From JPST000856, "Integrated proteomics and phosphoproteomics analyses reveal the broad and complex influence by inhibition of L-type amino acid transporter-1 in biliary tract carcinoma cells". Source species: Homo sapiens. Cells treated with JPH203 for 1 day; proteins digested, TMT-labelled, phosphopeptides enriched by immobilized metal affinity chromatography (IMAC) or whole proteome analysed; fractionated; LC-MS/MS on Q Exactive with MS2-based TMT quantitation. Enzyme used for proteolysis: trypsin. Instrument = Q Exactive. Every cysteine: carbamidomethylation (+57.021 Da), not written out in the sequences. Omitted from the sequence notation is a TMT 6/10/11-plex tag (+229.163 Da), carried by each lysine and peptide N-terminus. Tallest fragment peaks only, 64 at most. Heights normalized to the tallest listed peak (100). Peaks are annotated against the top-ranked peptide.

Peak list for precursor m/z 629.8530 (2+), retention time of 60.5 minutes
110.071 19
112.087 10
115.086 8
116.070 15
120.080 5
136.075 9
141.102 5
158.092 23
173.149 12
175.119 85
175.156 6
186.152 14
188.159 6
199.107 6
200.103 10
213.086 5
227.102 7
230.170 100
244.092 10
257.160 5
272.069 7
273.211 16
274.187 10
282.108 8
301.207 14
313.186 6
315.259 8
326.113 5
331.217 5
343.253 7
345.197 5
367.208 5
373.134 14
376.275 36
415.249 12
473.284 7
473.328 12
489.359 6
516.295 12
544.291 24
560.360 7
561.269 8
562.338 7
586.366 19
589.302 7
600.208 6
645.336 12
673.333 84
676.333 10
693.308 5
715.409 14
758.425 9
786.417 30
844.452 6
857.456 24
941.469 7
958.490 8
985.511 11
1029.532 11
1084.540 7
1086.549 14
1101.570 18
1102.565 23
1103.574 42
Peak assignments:
ion	m/z
y1	175.119
y2	274.187
y4	473.284
y5	586.366
y6	715.409
y7	844.452
y8	958.490
b1	301.207
b2	415.249
b3	544.291
b4	673.333
b5	786.417
b6	857.456
b7	985.511
y1-17	158.092
y2-17	257.160
y8-17	941.469
a1	273.211
a3	516.295
a4	645.336
a5	758.425
AQ internal	200.103
NE internal	244.092
IAQ internal	313.186
NEE internal	373.134
imm. R-17	112.087
intact tag	230.170
Peptide call: ANEEIAQVR
Conf.: 99%
Modified residues: only the fixed ones; Chemical formula: C50[13C]4H92N15[15N]O18; Calculated monoisotopic mass: 1257.6880 Da; Intensity explained: 60%; Bonds covered: 8 of 8; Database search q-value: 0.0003